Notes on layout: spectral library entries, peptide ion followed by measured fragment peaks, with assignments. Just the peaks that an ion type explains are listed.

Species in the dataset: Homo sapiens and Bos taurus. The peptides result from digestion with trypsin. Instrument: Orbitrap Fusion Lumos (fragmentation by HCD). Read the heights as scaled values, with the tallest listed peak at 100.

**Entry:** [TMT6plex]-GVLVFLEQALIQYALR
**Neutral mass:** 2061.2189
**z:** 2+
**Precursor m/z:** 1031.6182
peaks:
136.076 [8] = imm. Y
175.119 [48] = y1
230.170 [100] = whole tag
287.192 [62] = b1
358.265 [58] = a2
386.260 [91] = b2
471.349 [20] = a3
499.345 [96] = b3
522.303 [12] = y4
598.413 [60] = b4
745.481 [44] = b5
858.562 [20] = b6
987.609 [13] = b7
1075.629 [18] = y9
1115.666 [15] = b8
1204.673 [20] = y10
1205.671 [28] = y10 M+1
1563.894 [19] = y13
1564.886 [27] = y13 M+1
$$$$
Estimated confidence: near certain, 99%